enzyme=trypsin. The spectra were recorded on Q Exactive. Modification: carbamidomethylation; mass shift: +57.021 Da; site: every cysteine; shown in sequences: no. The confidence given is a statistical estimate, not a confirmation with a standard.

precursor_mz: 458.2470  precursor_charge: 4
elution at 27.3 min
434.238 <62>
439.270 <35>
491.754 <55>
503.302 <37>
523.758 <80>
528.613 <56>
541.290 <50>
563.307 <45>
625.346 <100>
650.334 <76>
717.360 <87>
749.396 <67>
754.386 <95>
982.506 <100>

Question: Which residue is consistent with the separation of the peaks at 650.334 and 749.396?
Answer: For a gap of 99.062, the match is valine (V), with residue mass 99.068.

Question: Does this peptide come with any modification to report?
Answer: Yes, the following: oxidation on M5.

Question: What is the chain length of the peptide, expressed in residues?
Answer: A total of 16 residues.

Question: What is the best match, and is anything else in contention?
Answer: {"FVKQM(ox)VVDIEGHVNKA": "secure"}

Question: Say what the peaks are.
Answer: y8 2+ 434.238, y9 2+ 491.754, b4 503.302, y14 3+ 528.613, y10 2+ 541.290, y6 625.346, b5 650.334, b6 749.396, y7 754.386, y9 982.506

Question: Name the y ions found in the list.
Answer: y6, y7, y8, y9, y10 and y14.